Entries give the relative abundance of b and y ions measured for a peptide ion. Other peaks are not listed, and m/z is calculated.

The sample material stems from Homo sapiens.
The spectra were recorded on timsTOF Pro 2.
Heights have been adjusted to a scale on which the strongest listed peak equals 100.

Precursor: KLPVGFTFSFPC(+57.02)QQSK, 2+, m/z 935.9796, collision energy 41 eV
1629.77(77)[y14] 1433.65(21)[y12] 1376.63(23)[y11] 1229.56(43)[y10] 1128.51(41)[y9] 1124.61(39)[b10] 981.45(46)[y8] 977.55(64)[b9]
894.41(100)[y7] 890.51(20)[b8] 747.35(91)[y6] 495.33(45)[b5] 438.31(20)[b4] 362.20(54)[y3]

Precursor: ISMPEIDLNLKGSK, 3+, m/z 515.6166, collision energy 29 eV
1213.68(14)[y11] 1116.63(31)[y10] 987.58(14)[y9] 874.50(55)[y8] 759.47(30)[y7] 646.39(26)[y6] 607.34(100)[y11++] 419.26(88)[y4]
291.17(62)[y3]

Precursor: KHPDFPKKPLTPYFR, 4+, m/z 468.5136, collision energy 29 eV
1188.69(13)[b10] 893.49(76)[y7] 697.40(67)[y11++] 582.30(99)[y4] 511.30(95)[y8++] 489.78(64)[b8++] 485.25(84)[y3] 478.24(76)[b4]
447.25(100)[y7++] 322.19(38)[y2]

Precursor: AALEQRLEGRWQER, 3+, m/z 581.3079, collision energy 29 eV
911.49(20)[b8] 800.42(26)[y12++] 784.40(7)[b13++] 782.45(18)[b7] 679.36(19)[y10++] 669.37(18)[b6] 618.30(10)[y4] 562.81(68)[b10++]
537.28(18)[y8++] 480.74(36)[y7++] 432.22(17)[y3] 416.21(100)[y6++]

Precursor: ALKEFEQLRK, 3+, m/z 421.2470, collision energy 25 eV
949.51(81)[y7] 820.47(41)[y6] 718.38(17)[b6] 673.40(39)[y5] 589.33(22)[b5] 544.36(36)[y4] 539.31(100)[y8++] 475.26(67)[y7++]
442.27(25)[b4] 416.30(64)[y3] 410.74(16)[y6++] 303.21(97)[y2]

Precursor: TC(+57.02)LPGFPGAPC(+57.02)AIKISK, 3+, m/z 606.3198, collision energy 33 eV
1141.64(43)[y11] 1044.59(24)[y10] 916.53(16)[y8] 721.89(11)[y14++] 676.31(12)[b6] 659.45(42)[y6] 588.41(47)[y5] 571.32(47)[y11++]
494.29(60)[y9++] 475.32(58)[y4] 458.77(100)[y8++] 410.24(11)[y7++] 347.23(29)[y3] 262.09(43)[b2]

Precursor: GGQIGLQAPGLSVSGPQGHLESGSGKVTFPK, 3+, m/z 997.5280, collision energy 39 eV
1374.74(26)[y28++] 1318.20(48)[y27++] 1233.14(35)[y25++] 1178.65(42)[b13] 1169.11(93)[y24++] 1133.59(66)[y23++] 1085.07(27)[y22++] 1079.58(25)[b12]
1056.56(62)[y21++] 1000.02(66)[y20++] 992.52(43)[b21++] 906.97(47)[y18++] 879.47(51)[b10] 863.45(11)[y17++] 725.39(36)[b8] 654.36(83)[b7]
526.30(11)[b6] 492.28(50)[y4] 413.21(30)[b5] 356.19(28)[b4] 243.11(100)[b3]

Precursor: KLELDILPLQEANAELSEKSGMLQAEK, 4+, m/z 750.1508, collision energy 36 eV
1449.73(9)[y13] 1363.78(17)[b12] 1320.68(22)[y12] 1292.75(22)[b11] 1207.60(19)[y11] 1163.70(21)[b10] 1120.57(20)[y10] 1087.04(36)[y20++]
1038.52(20)[y19++] 1035.64(48)[b9] 991.52(25)[y9] 981.98(81)[y18++] 939.51(22)[b17++] 922.56(26)[b8] 917.95(28)[y17++] 863.43(27)[y8]
853.42(50)[y16++] 825.51(81)[b7] 817.91(23)[y15++] 776.40(9)[y7] 760.88(37)[y14++] 739.42(39)[b13++] 725.37(61)[y13++] 719.38(38)[y6]
712.42(74)[b6] 660.85(22)[y12++] 599.34(100)[b5] 588.34(16)[y5] 582.36(56)[b10++] 560.79(9)[y10++] 496.27(53)[y9++] 484.31(45)[b4]
475.25(8)[y4] 461.78(16)[b8++] 371.23(9)[b3] 347.19(47)[y3] 276.16(33)[y2]

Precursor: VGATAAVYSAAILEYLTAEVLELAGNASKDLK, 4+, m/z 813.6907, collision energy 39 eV
1258.70(55)[y12] 1216.67(11)[y23++] 1145.63(60)[y21++] 1145.62(58)[y11] 1089.09(10)[y20++] 1032.55(43)[y19++] 1016.57(12)[y10] 968.03(100)[y18++]
962.49(41)[b11] 903.49(12)[y9] 891.46(49)[b10] 886.49(44)[y17++] 832.45(57)[y8] 829.95(82)[y16++] 820.42(44)[b9] 779.43(40)[y15++]
661.39(53)[y6] 570.32(51)[b7] 471.26(73)[b6] 452.25(83)[y9++] 400.22(42)[b5] 331.20(10)[y6++] 260.20(40)[y2]

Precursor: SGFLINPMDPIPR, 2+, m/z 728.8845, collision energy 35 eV
1185.60(6)[b11] 1165.64(13)[y10] 1072.51(13)[b10] 1052.56(55)[y9] 975.46(11)[b9] 939.47(50)[y8] 860.43(6)[b8] 825.43(79)[y7]
728.38(24)[y6] 632.34(22)[b6] 597.34(13)[y5] 518.30(37)[b5] 482.31(79)[y4] 405.21(50)[b4] 385.26(41)[y3] 292.13(100)[b3]
272.17(14)[y2]

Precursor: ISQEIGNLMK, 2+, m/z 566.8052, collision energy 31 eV
1019.52(81)[y9] 932.49(39)[y8] 804.43(75)[y7] 675.39(100)[y6] 562.30(86)[y5] 505.28(63)[y4] 458.22(68)[b4] 391.24(39)[y3]
329.18(77)[b3] 278.15(37)[y2]

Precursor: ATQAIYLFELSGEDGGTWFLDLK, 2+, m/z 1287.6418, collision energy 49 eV
1538.74(27)[b14] 1537.75(25)[y14] 1424.67(12)[y13] 1337.64(52)[y12] 1280.62(34)[y11] 1151.57(44)[y10] 1150.61(12)[b10] 979.52(10)[y8]
922.50(53)[y7] 761.42(39)[b7] 648.34(20)[b6] 635.38(22)[y5] 485.27(22)[b5] 375.22(100)[y3] 372.19(28)[b4]

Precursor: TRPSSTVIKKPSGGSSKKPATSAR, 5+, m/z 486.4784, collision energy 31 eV
1330.71(12)[y14] 1146.62(6)[y12] 970.57(16)[b9] 945.55(12)[y9] 858.52(13)[y8] 842.47(26)[b8] 742.41(29)[b15++] 730.42(5)[y7]
729.90(27)[y15++] 729.39(17)[b7] 665.86(18)[y14++] 630.32(21)[b6] 617.33(16)[y13++] 602.33(100)[y6] 573.81(30)[y12++] 549.84(26)[b10++]
545.30(14)[y11++] 529.27(32)[b5] 505.27(35)[y5] 485.79(20)[b9++] 442.24(41)[b4] 434.24(61)[y4] 333.19(37)[y3] 301.67(15)[y6++]
246.16(26)[y2]